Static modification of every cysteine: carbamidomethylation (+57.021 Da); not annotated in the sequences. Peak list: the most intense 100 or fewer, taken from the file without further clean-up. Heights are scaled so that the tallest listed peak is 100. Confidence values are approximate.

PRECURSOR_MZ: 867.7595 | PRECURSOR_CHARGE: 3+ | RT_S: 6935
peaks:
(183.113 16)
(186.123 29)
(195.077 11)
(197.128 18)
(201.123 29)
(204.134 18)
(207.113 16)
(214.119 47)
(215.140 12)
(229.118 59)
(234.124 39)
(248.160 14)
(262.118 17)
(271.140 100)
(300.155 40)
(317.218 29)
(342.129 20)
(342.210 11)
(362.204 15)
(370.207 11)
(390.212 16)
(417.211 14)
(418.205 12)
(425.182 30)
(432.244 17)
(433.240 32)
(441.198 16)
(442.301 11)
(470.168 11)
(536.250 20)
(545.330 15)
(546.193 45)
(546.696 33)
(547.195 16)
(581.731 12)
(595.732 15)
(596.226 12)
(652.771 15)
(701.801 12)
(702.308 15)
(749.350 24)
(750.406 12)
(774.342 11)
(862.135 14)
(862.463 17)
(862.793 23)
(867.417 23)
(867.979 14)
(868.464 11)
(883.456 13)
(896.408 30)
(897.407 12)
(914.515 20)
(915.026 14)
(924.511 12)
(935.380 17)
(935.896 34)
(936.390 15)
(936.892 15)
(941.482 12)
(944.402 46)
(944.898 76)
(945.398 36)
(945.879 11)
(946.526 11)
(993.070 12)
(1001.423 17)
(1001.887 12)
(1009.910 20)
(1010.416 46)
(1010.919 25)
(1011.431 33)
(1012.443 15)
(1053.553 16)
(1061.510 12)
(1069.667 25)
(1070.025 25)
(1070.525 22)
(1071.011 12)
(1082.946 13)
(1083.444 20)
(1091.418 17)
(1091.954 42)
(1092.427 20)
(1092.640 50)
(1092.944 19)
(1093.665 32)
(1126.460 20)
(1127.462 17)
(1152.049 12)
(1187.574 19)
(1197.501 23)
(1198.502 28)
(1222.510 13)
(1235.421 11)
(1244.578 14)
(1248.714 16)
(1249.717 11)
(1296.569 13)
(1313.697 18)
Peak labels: y2 (204.13), y3 (317.22), y4 (432.24), y5 (545.33), y8 (924.51), y15(2+) (883.46), y18(2+) (1070.03), y21(2+) (1244.58), b2 (229.12), b3 (300.16), y2-H2O (186.12), y18-NH3(2+) (1061.51), a2 (201.12), y18(2+) iso1 (1070.53)
Best match: IDAYEEDTIEQELQHEIIDIGK
Posterior probability: 99%
Not ruled out: none in contention
Elemental formula: C113H177N27O43; Monoisotopic mass: 2600.2494 Da; Bonds covered: 10 of 21; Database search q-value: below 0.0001; Organism: Bacillus atrophaeus; Observed mass: 2600.257 Da

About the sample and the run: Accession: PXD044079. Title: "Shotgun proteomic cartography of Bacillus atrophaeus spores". The material is from Bacillus atrophaeus ATCC 9372. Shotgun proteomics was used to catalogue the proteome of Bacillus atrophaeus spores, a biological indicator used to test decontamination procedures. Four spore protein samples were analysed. Sample details: strain: ATCC 9372; material: spores; extract: SDS-PAGE single band, trypsin digest. Proteins were cut into peptides with trypsin. What were the spectra measured on? Q Exactive HF.